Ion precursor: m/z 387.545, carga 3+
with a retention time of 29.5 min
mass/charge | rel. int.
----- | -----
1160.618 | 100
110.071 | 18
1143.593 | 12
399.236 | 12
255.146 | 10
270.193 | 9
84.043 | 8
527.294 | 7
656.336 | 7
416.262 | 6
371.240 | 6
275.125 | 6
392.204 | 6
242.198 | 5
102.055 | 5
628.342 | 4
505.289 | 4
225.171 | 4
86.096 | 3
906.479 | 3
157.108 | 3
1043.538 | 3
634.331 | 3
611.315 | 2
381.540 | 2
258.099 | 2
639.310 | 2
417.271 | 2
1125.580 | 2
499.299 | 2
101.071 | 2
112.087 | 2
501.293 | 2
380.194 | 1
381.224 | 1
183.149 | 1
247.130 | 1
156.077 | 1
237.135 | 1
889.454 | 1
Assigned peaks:
y2+ +HV	255.146
y3+ +H	392.204
y4+ +L	505.289
y5+ +E	634.331
b2+ +RL	270.193
b3+ +E	399.236
b4+ +Q	527.294
b5+ +E	656.336
b7+ +LH	906.479
b8+ +H	1043.538
y2-H2O+	237.135
b3-H2O+	381.224
b5-NH3+	639.310
b7-NH3+	889.454
a2+	242.198
a3+	371.240
a4+	499.299
a5+	628.342
prec-H2O+++	381.540
prec+	1160.618
internal ELH	380.194
E-H2O immonium	84.043
L/I immonium	86.096
Q immonium	101.071
E immonium	102.055
H immonium	110.071
R-NH3 immonium	112.087
Top candidate: RLEQELHHV, confident, 99%
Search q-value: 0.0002
Residues whose order the peaks leave open: R1-L2

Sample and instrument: The sample comes from Homo sapiens. Protease: none. Mass spectrometer used: Orbitrap Fusion.